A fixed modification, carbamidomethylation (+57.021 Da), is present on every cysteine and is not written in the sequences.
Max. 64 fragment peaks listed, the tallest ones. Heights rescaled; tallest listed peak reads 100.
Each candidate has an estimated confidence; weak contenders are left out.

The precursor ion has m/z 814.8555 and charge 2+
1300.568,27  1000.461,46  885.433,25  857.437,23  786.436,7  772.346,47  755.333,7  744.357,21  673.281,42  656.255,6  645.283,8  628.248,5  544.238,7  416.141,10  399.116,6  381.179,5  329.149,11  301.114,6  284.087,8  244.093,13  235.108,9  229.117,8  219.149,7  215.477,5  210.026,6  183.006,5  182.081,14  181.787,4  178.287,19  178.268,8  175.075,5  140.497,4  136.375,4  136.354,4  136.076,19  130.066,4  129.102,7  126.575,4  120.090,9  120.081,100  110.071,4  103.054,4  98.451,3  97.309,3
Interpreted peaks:
imm(F) 120.08
imm(Y) 136.08
y1+ 182.08
internal-EV 229.12
internal-DQ 244.09
internal-DQG 301.11
y2+ 329.15
internal-DQGD 416.14
b4+ 544.24
a5+ 645.28
b5-NH3+ 656.26
b5+ 673.28
a6+ 744.36
b6+ 772.35
a7+ 857.44
b7+ 885.43
b8+ 1000.46
b11+ 1300.57
Possible sequences:
1) REEEEVLDQGDFY (0.99)
Calculated monoisotopic mass: 1627.7002 Da
Share of listed intensity explained: 74%
Cleavages seen: 7 of 12
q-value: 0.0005
Protein's organism: Homo sapiens
Observed mass: 1627.696 Da
Stretches of unproven order: R1-E4, Q9-D11

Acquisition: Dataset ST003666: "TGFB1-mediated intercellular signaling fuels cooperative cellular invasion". The sample was sourced from Homo sapiens. Conditioned media from leader and follower cultures; label-free LC-MS/MS proteomics on Orbitrap Fusion Lumos, searched against human UniProtKB/Swiss-Prot. The sample: material: conditioned medium; strain: follower subpopulation. Enzyme used for proteolysis: trypsin. These are HCD spectra acquired on Thermo Orbitrap Fusion Lumos Tribrid.